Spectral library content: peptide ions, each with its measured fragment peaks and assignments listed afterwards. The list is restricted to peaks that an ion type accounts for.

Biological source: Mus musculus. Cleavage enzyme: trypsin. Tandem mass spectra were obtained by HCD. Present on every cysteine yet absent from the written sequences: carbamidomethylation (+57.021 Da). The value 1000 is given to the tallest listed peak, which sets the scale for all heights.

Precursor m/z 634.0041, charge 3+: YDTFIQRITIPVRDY
120.081/650 "imm F"|136.076/1000 "imm Y"|
169.134/60 "int(PV-CO)"|197.129/66 "int(PV)"|
215.139/67 "int(IT)"|233.165/74 "int(FI-CO)"|
251.103/205 "a2"|261.158/62 "int(FI)"|
279.098/190 "b2"|325.168/75 "y5²⁺"|
362.135/68 "b3-H2O"|630.856/82 "y10²⁺"|
649.331/336 "y5"|687.400/179 "y11²⁺"|
760.934/116 "y12²⁺"|762.414/77 "y6"|
811.457/303 "y13²⁺"|863.462/73 "y7"|
868.972/134 "y14²⁺"
Posterior probability: 99%